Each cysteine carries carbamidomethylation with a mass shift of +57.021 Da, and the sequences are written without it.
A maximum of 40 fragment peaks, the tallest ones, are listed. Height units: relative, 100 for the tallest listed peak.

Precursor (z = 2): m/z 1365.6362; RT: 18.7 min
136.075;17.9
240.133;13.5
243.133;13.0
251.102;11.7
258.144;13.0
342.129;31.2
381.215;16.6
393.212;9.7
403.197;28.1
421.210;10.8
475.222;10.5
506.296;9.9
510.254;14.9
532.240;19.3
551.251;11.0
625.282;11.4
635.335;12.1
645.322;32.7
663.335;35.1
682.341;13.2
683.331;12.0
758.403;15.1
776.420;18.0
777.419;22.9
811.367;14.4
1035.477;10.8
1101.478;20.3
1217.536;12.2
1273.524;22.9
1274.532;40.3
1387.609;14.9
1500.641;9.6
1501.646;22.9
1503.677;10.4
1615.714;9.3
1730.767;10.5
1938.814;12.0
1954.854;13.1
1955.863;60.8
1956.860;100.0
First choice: GLSYIELPEDINLGDYQNADEYAK
Confidence: good
Formula: C121H180N28O44; Error: -4.8 ppm; Share of listed intensity explained: 46%; Protein match: Uncharacterized solute-binding protein MMP1652 (MMP1652, P61618); Residues: 234-257; Organism: Methanococcus maripaludis; Neutral mass: 2729.258 Da
Peak assignments: 663.34: b6 | 645.32: b6-H2O | 342.13: int. PED | 403.20: b4-H2O | 1273.52: y11 | 1101.48: y9 | 776.42: b7 | 136.08: imm Y | 381.22: y3 | 758.40: b7-H2O | 510.25: y4 | 240.13: b3-H2O | 682.34: int. PEDINL | 1954.85: y17 | 258.14: b3 | 635.34: a6 | 625.28: y5 | 421.21: b4 | 393.21: a4 | 1500.64: y13

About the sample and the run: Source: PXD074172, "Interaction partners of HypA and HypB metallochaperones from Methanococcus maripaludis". Material from Methanococcus maripaludis was analysed. The sample: material: Strep-Tactin affinity-purified protein complexes. Protease used: trypsin. MS used: Orbitrap Fusion Lumos.